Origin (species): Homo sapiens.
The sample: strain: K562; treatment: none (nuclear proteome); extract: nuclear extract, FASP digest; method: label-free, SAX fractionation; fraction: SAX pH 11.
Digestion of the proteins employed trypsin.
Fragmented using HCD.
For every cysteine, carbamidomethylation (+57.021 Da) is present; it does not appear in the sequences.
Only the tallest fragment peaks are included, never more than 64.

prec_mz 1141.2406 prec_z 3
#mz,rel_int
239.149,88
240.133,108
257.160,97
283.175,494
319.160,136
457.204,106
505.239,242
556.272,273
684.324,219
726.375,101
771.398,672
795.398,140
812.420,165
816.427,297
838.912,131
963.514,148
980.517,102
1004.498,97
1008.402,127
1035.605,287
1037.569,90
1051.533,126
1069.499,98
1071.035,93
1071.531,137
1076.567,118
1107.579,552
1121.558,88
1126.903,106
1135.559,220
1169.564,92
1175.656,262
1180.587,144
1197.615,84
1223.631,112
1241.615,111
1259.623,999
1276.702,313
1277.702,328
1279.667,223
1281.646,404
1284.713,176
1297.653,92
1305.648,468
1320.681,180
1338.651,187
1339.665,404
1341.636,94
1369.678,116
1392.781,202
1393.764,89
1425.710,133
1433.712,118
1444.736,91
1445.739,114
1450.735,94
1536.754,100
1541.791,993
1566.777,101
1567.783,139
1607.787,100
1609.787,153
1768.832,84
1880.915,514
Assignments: 319.160 -> y3 +DGK, 505.239 -> y4 +W, 816.427 -> y7 +PTL, 1004.498 -> y9 +ST, 1259.623 -> y12 +PSA, 1444.736 -> y14 +GK, 1541.791 -> y15 +P, 771.398 -> y15 2+, 1071.035 -> y21 2+, 1121.558 -> y22 2+ +T, 1305.648 -> y26 2+, 1369.678 -> y27 2+ +K, 1433.712 -> y28 2+ +Q, 457.204 -> b5, 556.272 -> b6 +V, 684.324 -> b7 +Q, 812.420 -> b8 +K, 980.517 -> b10 +PA, 1051.533 -> b11 +A, 1180.587 -> b12 +E, 1281.646 -> b13 +T, 1536.754 -> b16 +PAS, 1607.787 -> b17 +A, 1880.915 -> b19 +CI, 1609.787 -> b32 2+, 1241.615 -> y12-H2O, 1566.777 -> y31-H2O 2+, 795.398 -> b8-NH3, 1450.735 -> b30-NH3 2+, 1135.559 -> prec-NH3 3+, 240.133 -> PAA internal, 257.160 -> QK internal, 283.175 -> PGK internal, 1071.531 -> y21 2+ iso1, 1445.739 -> y14 iso1
Proposed peptide: AAEQGVQKPAAETPASACIPGKPSASTPTLWDGK (very strong)
Modifications: only the fixed ones
Precursor mass error: +0.5 ppm
Cleavages seen: 18 of 33
Protein match: Calcineurin-binding protein cabin-1 (CABIN1, Q9Y6J0)
Organism: Homo sapiens
Residues whose order the peaks leave open: A1-G5, P9-A10, P14-S16, C18-I19, G21-K22, P23-A25, S26-T27, P28-L30, G33-K34